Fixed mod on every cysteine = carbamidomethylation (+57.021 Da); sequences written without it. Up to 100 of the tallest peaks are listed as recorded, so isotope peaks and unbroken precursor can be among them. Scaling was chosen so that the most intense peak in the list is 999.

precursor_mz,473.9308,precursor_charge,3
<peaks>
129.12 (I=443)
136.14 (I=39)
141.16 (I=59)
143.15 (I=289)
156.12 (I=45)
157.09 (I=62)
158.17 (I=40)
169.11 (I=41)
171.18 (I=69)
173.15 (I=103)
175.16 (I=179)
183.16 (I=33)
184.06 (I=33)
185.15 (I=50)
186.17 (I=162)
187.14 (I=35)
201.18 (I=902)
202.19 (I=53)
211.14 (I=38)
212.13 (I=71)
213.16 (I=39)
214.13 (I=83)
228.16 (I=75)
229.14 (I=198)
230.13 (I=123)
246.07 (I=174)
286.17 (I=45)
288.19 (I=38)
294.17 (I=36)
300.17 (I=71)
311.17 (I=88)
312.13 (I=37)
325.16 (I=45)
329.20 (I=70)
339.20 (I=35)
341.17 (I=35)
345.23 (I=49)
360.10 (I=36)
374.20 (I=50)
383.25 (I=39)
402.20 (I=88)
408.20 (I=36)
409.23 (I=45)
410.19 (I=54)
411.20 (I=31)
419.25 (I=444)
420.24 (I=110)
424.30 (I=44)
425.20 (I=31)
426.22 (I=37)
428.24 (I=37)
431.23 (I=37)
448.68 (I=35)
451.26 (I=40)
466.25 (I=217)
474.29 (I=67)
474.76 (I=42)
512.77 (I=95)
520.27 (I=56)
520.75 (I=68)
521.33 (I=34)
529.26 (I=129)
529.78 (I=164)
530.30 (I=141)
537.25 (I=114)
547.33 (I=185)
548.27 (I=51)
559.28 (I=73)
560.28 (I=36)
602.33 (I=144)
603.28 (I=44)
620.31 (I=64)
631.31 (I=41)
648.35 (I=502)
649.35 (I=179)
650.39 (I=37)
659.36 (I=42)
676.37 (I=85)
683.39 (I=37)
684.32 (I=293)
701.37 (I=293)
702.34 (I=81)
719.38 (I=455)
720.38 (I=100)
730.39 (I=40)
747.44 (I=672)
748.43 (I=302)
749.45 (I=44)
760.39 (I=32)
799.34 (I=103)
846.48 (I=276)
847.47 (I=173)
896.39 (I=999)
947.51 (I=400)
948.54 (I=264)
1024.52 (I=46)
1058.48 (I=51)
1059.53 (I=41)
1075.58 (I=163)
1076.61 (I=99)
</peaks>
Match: MNVQTVVTKPFR (prob. 99%)
Modified residues: none
Elemental formula: C63H106N18O17S
Mass error: +0.1 ppm
Bonds covered: 9 of 11
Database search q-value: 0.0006
Observed mass: 1418.771 Da
Order not shown by the fragments: M1-N2, P10-F11
Annotated peaks: 175.16 -> y_1+ +R | 419.25 -> y_3+ +PF | 547.33 -> y_4+ +K | 648.35 -> y_5+ +T | 747.44 -> y_6+ +V | 374.20 -> y_6++ | 846.48 -> y_7+ +V | 947.51 -> y_8+ +T | 1075.58 -> y_9+ +Q | 246.07 -> b_2+ +MN | 345.23 -> b_3+ +V | 173.15 -> b_3++ | 157.09 -> y_1-H2O+ | 402.20 -> y_3-NH3+ | 530.30 -> y_4-NH3+ | 631.31 -> y_5-NH3+ | 229.14 -> b_2-NH3+ | 529.26 -> y_4-H2O+ or y_9-H2O++ | 420.24 -> y_3+ isotope | 548.27 -> y_4+ isotope | 649.35 -> y_5+ isotope | 748.43 -> y_6+ isotope | 847.47 -> y_7+ isotope | 948.54 -> y_8+ isotope | 1076.61 -> y_9+ isotope

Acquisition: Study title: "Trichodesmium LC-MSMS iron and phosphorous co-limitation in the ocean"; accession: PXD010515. Source species: Trichodesmium erythraeum IMS101. Recorded for this sample: strain: IMS101. The protein sample was treated with trypsin for digestion. Spectrometer: Orbitrap Fusion. Low-resolution MS/MS; allow 0.5 m/z on fragment masses.